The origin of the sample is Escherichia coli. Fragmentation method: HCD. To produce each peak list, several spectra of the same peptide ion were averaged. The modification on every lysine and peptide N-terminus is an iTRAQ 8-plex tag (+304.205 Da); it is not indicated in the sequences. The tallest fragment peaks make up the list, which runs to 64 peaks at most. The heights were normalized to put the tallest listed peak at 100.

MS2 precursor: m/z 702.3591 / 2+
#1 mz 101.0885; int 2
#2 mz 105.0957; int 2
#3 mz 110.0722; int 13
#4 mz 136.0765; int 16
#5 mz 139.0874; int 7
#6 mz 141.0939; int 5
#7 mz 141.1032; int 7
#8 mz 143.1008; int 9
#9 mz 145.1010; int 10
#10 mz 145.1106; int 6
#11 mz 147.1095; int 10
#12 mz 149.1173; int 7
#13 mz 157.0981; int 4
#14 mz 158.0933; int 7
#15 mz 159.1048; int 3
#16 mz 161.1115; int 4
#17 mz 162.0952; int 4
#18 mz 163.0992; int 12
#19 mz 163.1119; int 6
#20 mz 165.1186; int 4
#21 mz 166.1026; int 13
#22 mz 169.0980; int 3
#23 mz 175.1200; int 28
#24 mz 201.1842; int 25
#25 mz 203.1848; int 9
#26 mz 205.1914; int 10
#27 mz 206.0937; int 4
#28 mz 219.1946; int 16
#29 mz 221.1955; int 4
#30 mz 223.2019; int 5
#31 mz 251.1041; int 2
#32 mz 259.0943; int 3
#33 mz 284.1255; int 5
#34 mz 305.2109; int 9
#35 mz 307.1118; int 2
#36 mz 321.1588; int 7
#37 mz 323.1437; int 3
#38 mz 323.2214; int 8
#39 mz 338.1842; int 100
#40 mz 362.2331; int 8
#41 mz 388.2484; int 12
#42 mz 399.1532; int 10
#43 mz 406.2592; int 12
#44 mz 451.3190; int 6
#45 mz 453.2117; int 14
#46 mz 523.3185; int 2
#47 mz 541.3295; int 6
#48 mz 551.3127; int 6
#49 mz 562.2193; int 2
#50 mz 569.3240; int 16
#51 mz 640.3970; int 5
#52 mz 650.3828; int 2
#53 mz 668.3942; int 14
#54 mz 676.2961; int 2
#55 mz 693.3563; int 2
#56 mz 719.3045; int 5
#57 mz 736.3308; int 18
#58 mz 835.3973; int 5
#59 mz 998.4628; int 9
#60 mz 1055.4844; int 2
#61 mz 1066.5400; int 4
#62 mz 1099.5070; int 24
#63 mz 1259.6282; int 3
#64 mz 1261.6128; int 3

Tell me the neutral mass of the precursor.
1402.704 Da = 2 × (m/z − 1.00728).

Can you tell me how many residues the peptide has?
The peptide has 9 residues.

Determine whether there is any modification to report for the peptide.
No reportable modification.

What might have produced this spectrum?
1) TYVPADDYR	very strong

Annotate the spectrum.
m/z 338.1842: y2
m/z 175.1200: y1
m/z 736.3308: y6
m/z 569.3240: b2
m/z 136.0765: imm(Y)
m/z 453.2117: y3
m/z 668.3942: b3
m/z 406.2592: b1
m/z 399.1532: internal PADD
m/z 998.4628: y8
m/z 305.2109: whole tag
m/z 158.0933: y1-17
m/z 141.1032: internal PA-28
m/z 321.1588: y2-17
m/z 551.3127: b2-18
m/z 541.3295: a2
m/z 719.3045: y6-17
m/z 284.1255: internal PAD
m/z 640.3970: a3
m/z 835.3973: y7
m/z 1066.5400: b7
m/z 169.0980: internal PA
m/z 650.3828: b3-18
m/z 562.2193: internal PADDY
m/z 693.3563: p-18^2

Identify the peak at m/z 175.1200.
The ion y1 accounts for m/z 175.1200: the last residue (R), charge 1+.

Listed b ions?
b1, b2, b3 and b7.